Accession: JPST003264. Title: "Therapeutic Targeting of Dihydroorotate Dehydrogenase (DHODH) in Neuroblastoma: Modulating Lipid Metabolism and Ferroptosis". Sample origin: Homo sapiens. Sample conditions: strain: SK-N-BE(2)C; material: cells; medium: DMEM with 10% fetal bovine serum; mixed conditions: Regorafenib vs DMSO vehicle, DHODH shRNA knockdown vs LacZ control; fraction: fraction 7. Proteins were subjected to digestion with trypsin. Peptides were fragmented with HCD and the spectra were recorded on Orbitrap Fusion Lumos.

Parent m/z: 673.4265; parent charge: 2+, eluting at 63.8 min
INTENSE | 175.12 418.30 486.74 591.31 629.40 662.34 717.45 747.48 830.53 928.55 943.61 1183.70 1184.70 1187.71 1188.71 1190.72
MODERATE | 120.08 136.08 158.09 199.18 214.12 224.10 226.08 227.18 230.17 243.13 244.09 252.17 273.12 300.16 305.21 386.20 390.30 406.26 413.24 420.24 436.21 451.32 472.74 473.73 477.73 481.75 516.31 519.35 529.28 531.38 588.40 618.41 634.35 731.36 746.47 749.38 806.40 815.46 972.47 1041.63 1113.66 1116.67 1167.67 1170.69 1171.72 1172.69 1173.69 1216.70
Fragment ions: y1-NH3 (158.09), y1 (175.12), y2-NH3 (273.12), internal-LGE (300.16), tag ion (305.21), y3-NH3 (386.20), a1 (390.30), internal-LGEL (413.24), b1 (418.30), y4 (516.31), b2 (531.38), b3 (588.40), y5 (629.40), b4 (717.45), y7 (815.46), b5 (830.53), y8 (928.55), b6 (943.61), b8 (1171.72)
Peptide: [TMTpro]-LLGELILDR [low, 45%]; [TMTpro]-LLGELLLDR [low, 45%]
The I/L forms fit the peaks equally well.
Precursor neutral mass: 1344.838 Da